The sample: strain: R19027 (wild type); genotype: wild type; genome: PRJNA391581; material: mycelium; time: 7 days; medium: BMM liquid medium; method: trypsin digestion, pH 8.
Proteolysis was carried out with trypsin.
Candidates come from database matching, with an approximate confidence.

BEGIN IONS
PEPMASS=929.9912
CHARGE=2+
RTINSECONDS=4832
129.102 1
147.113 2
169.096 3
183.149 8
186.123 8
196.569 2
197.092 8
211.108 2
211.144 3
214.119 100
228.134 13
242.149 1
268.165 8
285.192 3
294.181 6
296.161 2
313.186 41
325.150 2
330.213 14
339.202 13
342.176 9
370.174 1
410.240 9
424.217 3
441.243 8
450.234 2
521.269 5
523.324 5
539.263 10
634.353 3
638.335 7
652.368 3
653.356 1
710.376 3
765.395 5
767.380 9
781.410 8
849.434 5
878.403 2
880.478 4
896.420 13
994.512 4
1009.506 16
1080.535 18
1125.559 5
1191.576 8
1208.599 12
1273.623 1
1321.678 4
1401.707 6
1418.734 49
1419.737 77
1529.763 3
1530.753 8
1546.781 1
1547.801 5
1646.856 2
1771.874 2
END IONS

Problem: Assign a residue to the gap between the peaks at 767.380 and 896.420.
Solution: Spacing 129.040 -> glutamate (E), residue mass 129.043.

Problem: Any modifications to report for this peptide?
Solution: No, there is none to report.

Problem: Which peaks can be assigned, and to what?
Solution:
y1 +K 147.11
y2 +F 294.18
y4 +NM 539.26
y5 +V 638.34
y6 +E 767.38
y7 +E 896.42
y8 +I 1009.51
y9 +A 1080.54
y10 +Q 1208.60
y11 +I 1321.68
y12 +P 1418.73
y13 +Q 1546.78
b2 +VN 214.12
b3 +V 313.19
b4 +Q 441.24
y1-H2O 129.10
y7-H2O 878.40
y10-NH3 1191.58
y12-NH3 1401.71
y13-NH3 1529.76
y13-NH3++ 765.40
b2-NH3 197.09
b3-NH3 296.16
b4-NH3 424.22
b5-NH3 521.27
b6-NH3 634.35
b14-H2O 1547.80
a2 186.12
a3 285.19
int PI-CO 183.15
int PI 211.14
int VQ 228.13
int IQ 242.15
int QPI 339.20
int NVQ 342.18
int PIQA 410.24
int PIQAI 523.32
int PIQAIE 652.37
y12 13C 1419.74

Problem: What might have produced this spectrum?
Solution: {"VNVQPIQAIEEVNMFK": "99%"}

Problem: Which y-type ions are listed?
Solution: y1, y2, y4, y5, y6, y7, y8, y9, y10, y11, y12 and y13.

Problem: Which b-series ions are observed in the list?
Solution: b2, b3 and b4.

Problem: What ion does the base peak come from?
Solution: The ion b2 accounts for m/z 214.119: the first 2 residues (VN), charge 1+.